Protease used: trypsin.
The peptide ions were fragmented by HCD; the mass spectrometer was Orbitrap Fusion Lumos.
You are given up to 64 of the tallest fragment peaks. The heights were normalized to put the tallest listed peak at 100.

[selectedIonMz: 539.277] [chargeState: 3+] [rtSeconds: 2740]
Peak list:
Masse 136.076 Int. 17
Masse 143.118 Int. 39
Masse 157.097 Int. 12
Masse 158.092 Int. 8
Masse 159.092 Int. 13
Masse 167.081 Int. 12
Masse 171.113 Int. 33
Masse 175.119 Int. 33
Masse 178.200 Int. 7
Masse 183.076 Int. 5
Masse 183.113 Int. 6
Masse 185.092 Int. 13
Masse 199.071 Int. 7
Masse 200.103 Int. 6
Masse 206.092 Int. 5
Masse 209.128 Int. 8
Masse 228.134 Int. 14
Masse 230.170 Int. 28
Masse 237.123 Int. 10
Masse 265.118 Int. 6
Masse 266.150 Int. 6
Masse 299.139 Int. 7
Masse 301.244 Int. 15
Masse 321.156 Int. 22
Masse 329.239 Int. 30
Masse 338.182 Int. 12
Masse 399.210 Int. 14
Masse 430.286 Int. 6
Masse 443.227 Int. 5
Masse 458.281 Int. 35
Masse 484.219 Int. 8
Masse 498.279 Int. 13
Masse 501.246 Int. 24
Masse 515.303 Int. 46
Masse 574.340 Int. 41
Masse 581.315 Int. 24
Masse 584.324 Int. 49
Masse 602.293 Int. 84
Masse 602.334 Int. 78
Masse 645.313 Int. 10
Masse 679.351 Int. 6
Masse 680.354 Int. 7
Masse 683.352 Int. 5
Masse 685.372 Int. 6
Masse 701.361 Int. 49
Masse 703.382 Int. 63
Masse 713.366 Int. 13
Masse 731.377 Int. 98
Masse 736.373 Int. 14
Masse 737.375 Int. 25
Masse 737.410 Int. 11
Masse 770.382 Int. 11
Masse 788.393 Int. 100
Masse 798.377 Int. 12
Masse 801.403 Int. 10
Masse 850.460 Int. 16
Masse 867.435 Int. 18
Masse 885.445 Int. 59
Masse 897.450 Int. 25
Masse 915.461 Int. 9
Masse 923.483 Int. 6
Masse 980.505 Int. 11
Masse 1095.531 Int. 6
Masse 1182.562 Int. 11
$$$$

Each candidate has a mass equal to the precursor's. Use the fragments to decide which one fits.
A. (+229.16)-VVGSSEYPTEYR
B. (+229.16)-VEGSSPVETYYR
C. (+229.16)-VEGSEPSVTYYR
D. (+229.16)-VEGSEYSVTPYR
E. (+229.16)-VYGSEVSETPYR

(C)
Totals of matched b and y ions: 3 for A, 8 for B, 14 for C, 9 for D and 3 for E.

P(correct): 0.99
Peak annotations: {"788.393": "y6", "731.377": "b5", "602.293": "y4", "602.334": "b4", "703.382": "a5", "885.445": "y7", "584.324": "b4-18", "701.361": "y5", "515.303": "b3", "574.340": "a4", "458.281": "b2", "175.119": "y1", "329.239": "b1", "230.170": "intact tag", "897.450": "b7-18", "501.246": "y3", "321.156": "y2-17", "867.435": "y7-18", "136.076": "immonium Y", "301.244": "a1", "185.092": "int PS", "713.366": "b5-18", "167.081": "int PS-18", "338.182": "y2", "157.097": "int PS-28", "770.382": "y6-18", "237.123": "int TY-28", "915.461": "b7", "484.219": "y3-17", "158.092": "y1-17", "265.118": "int TY", "430.286": "a2", "683.352": "y5-18", "443.227": "y7^2+"}